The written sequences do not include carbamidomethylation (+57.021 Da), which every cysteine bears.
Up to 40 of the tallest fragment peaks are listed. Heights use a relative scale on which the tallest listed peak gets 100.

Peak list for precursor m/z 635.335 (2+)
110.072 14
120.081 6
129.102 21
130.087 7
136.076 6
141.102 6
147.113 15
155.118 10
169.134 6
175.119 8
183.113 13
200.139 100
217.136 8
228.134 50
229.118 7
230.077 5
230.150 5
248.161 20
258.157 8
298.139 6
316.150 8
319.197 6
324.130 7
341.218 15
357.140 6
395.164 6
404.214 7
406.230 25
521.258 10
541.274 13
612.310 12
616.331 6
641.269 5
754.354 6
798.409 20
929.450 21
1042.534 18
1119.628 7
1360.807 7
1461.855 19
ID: NIIMSVAHDAAK
Match confidence: high
Modifications: none
Bond coverage: 7 of 11
Source protein: SFRICE_021401 (SFRICE_021401, A0A2H1WN29)
Location: 411-422
Organism: Spodoptera frugiperda
Measured neutral mass: 1268.655 Da
Stretches of unproven order: N1-I2, S5-V6, D9-A11
Peak annotations: 147.113 -> y1 | 404.214 -> y4 | 541.274 -> y5 | 612.310 -> y6 | 798.409 -> y8 | 929.450 -> y9 | 1042.534 -> y10 | 228.134 -> b2 | 341.218 -> b3 | 129.102 -> y1-H2O | 130.087 -> y1-NH3 | 200.139 -> a2 | 324.130 -> AHD internal | 395.164 -> AHDA internal | 110.072 -> imm H

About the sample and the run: Species listed for the study: Spodoptera frugiperda and Trichoplusia ni. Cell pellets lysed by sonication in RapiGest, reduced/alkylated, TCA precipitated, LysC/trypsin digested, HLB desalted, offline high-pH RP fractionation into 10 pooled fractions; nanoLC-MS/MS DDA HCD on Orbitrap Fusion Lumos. The sample: strain: Sf21; material: cells; extract: tryptic peptides, high pH reversed-phase prefractionated; method: MaxQuant Andromeda peak list, HCD FTMS. Digestion enzyme: trypsin. Fragments with a clear isotope pattern were recalculated as singly charged ions.